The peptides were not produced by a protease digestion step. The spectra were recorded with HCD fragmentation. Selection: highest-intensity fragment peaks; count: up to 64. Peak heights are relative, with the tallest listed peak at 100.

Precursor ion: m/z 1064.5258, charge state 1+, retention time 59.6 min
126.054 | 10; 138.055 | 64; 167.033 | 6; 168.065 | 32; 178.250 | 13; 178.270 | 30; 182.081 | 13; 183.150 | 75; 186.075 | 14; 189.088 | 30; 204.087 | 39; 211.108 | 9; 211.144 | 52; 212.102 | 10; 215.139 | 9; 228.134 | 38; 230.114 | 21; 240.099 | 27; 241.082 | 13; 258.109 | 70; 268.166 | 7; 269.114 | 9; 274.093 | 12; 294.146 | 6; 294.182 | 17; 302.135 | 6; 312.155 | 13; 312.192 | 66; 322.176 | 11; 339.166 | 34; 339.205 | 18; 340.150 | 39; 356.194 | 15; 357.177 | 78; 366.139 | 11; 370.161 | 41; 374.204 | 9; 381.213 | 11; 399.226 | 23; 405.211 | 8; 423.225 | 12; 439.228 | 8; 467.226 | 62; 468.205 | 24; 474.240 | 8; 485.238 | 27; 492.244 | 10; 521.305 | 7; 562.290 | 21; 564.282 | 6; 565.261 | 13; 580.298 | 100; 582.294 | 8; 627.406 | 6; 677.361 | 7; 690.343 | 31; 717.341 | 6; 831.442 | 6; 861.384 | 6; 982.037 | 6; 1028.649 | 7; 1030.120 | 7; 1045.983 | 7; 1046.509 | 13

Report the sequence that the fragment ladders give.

Precursor at m/z 1064.5258 and 1+, hence neutral mass 1063.519 Da.

Starting from water plus a proton (19.018), the y series reads from the C-terminus:
y1 182.081: +163.063 = Y
y2 269.114: +87.033 = S
y3 370.161: +101.047 = T
y5 580.298: +210.137 = a gap that fits L/I + P (order open)
The last y ion falls 484.23 short of MH+, which corresponds to an unresolved gap

b ions, from the N-terminus, starting at a proton (1.007):
b2 258.109: +257.102 = a gap that fits A + W, or E + Q (order open)
b3 357.177: +99.068 = V
b4 485.238: +128.061 = Q
b5 582.294: +97.056 = P

The complement of y 370.161 lies 113.08 from b 582.294: L/I

These steps get as far as [257.102]VQPLTSY, leaving the gaps open. Read L as L or I.

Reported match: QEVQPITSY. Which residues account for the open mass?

QE weighs 257.101, for the gap of 257.102.
Peptide mass: 1063.519 Da (calculated).

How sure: 0.99
Annotation:
m/z 182.081: y1
m/z 269.114: y2
m/z 370.161: y3
m/z 580.298: y5
m/z 258.109: b2
m/z 357.177: b3
m/z 485.238: b4
m/z 582.294: b5
m/z 562.290: y5-H2O
m/z 690.343: y6-H2O
m/z 467.226: b4-H2O
m/z 468.205: b4-NH3
m/z 564.282: b5-H2O
m/z 565.261: b5-NH3
m/z 677.361: b6-H2O
m/z 230.114: a2
m/z 1046.509: precursor-H2O
m/z 294.182: int. PIT-H2O
m/z 312.192: int. PIT
m/z 339.205: int. QPI
m/z 399.226: int. PITS